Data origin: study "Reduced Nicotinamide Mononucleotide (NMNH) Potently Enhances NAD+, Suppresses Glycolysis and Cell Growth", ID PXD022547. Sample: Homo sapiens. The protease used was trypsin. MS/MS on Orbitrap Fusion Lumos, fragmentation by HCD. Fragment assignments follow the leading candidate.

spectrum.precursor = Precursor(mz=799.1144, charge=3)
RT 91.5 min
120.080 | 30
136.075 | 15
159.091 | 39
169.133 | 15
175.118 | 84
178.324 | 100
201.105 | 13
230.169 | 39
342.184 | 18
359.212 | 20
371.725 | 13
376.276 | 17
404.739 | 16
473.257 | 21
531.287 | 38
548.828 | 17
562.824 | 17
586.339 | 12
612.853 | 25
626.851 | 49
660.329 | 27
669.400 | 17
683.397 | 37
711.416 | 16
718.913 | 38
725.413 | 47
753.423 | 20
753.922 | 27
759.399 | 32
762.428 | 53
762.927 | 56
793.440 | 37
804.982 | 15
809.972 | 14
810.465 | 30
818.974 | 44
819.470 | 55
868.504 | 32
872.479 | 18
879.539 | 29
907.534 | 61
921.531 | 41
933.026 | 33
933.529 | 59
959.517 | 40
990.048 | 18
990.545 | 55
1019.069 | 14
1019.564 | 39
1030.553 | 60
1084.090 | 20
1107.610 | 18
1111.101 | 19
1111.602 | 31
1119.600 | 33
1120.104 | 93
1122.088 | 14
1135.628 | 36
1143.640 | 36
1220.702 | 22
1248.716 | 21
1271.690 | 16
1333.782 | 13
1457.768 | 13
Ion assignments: 175.118 y1, 531.287 y4, 660.329 y5, 759.399 y6, 872.479 y7, 959.517 y8, 1030.553 y9, 1143.640 y10, 1271.690 y11, 1457.768 y12, 1019.069 y17^2+, 359.212 b1, 473.257 b2, 586.339 b3, 371.725 b4^2+, 562.824 b7^2+, 626.851 b8^2+, 683.397 b9^2+, 718.913 b10^2+, 762.428 b11^2+, 818.974 b12^2+, 868.504 b13^2+, 933.026 b14^2+, 990.048 b15^2+, 1111.101 b17^2+, 725.413 b4-17, 921.531 b6-17, 1107.610 b7-17, 753.423 b11-18^2+, 753.922 b11-17^2+, 809.972 b12-18^2+, 810.465 b12-17^2+, 793.440 precursor-17^3+, 159.091 Imm-W, 230.169 intact tag, 762.927 b11^2+ isotope, 819.470 b12^2+ isotope, 933.529 b14^2+ isotope, 1111.602 b17^2+ isotope
Best match: (tmt)-ENIRPVWQLASLVENIER
ID confidence: 0.99
Elemental formula: C104[13C]4H176N29[15N]O31
Mass error: -0.4 ppm
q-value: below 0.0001
Measured neutral mass: 2394.321 Da